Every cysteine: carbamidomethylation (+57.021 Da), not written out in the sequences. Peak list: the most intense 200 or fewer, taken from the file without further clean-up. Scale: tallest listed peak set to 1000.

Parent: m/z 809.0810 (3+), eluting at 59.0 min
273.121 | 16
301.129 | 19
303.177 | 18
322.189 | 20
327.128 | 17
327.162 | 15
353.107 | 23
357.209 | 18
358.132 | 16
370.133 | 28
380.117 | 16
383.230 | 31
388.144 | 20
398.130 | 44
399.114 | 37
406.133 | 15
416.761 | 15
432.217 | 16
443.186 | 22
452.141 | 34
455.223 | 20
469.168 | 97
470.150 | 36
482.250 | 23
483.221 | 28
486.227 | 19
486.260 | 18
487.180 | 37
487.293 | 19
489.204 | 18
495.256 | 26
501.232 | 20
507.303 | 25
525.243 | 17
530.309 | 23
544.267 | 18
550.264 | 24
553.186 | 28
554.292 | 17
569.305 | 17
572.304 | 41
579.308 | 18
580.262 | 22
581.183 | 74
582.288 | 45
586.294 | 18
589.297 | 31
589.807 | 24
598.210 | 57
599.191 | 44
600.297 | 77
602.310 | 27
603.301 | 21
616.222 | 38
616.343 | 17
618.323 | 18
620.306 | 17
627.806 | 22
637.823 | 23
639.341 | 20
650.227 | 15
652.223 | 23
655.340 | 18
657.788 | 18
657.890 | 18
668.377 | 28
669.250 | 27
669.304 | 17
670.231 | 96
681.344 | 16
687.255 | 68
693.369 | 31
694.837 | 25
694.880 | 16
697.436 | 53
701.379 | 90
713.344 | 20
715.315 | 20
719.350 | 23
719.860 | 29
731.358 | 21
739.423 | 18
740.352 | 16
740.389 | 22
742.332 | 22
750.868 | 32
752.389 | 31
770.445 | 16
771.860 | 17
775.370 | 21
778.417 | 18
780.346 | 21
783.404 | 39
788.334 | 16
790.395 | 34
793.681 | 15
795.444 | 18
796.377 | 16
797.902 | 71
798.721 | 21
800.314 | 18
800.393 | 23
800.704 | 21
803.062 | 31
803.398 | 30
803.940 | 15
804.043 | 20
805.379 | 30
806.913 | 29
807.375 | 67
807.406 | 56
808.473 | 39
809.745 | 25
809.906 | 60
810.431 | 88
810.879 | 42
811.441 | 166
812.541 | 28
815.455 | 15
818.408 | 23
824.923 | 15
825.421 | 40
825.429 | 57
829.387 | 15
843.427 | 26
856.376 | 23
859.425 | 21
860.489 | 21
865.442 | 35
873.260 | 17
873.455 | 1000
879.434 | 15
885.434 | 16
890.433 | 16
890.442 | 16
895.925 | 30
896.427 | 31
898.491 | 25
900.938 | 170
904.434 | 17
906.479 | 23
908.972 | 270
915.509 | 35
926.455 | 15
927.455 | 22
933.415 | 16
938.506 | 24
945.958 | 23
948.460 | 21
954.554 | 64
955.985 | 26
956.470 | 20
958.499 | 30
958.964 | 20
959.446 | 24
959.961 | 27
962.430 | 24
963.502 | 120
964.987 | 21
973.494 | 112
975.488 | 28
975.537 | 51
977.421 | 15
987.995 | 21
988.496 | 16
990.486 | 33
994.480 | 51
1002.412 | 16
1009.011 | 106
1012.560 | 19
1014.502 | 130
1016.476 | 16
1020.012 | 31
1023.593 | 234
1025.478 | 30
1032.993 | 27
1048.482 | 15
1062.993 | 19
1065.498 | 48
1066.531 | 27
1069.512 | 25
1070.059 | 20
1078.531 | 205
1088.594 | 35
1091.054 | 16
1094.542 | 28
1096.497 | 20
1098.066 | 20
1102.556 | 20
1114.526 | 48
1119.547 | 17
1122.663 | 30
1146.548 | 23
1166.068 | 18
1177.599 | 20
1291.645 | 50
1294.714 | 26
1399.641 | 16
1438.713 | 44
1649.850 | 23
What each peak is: 731.358 y6, 859.425 y7 +Q, 1146.548 y9 +WT, 694.837 y11^2+ +LE, 843.427 y14^2+ +SPI, 900.938 y15^2+ +D, 1014.502 y17^2+ +NI, 1078.531 y18^2+ +Q, 740.389 b7, 1009.011 b18^2+, 713.344 y6-H2O, 1119.547 y19-NH3^2+, 495.256 b5-NH3
Best candidate: GIVQNIDSPILEWTQGHQFSR
Probability: 0.90
Mods: none
Chemical formula: C108H165N31O33
Intensity explained: 10%
Bond coverage: 9 of 20
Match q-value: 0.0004
Observed mass: 2424.221 Da
Stretches of unproven order: G1-V3, N5-I6, S8-I10, L11-E12, W13-T14, G16-Q18, F19-R21

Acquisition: Sample source (organism): Arabidopsis thaliana. Sample conditions: extract: IgG bead affinity purification, in-gel tryptic digest. Cleavage enzyme: trypsin. The measurements were made on maXis.